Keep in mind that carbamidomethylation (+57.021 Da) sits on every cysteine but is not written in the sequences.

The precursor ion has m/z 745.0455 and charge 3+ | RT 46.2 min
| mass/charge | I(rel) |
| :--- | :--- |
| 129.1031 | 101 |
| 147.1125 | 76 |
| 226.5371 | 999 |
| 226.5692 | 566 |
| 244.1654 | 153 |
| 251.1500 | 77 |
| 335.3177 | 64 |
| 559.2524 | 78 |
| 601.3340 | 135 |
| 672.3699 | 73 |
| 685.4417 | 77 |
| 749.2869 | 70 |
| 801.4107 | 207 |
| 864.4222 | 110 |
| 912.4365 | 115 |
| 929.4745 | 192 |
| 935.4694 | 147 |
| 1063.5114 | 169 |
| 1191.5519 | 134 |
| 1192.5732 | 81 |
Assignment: HLGPLDSSGAQQLQEASAAQPK
Match confidence: 0.99
Modifications: none | Theoretical neutral mass: 2232.1135 Da | Mass error: +0.5 ppm | Intensity explained: 43% | Bond coverage: 10 of 21 | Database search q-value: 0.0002 | Protein match: L-lactate dehydrogenase (cytochrome) (FOMPIDRAFT_1058029, S8FSM8) | Protein positions: 74-95 | Observed mass: 2232.115 Da | Stretches of unproven order: H1-L2, G3-G9, Q12-L13, S17-Q20
Assignments: y(8) (801.4107), y(9) (929.4745), b(11) (1063.5114), y(2) (244.1654), b(10) (935.4694), y(6) (601.3340), y(9)-NH3 (912.4365), b(9) (864.4222), y(1)-H2O (129.1031), b(2) (251.1500), y(1) (147.1125), y(7) (672.3699)

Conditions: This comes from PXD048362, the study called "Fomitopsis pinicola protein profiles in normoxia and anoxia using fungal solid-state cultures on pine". The sample analysed here came from Fomitopsis pinicola. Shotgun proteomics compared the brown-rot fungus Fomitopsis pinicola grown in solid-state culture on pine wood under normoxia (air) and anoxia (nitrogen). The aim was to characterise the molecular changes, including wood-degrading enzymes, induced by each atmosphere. The digest was prepared with trypsin. Analysis was carried out on Orbitrap Exploris 480.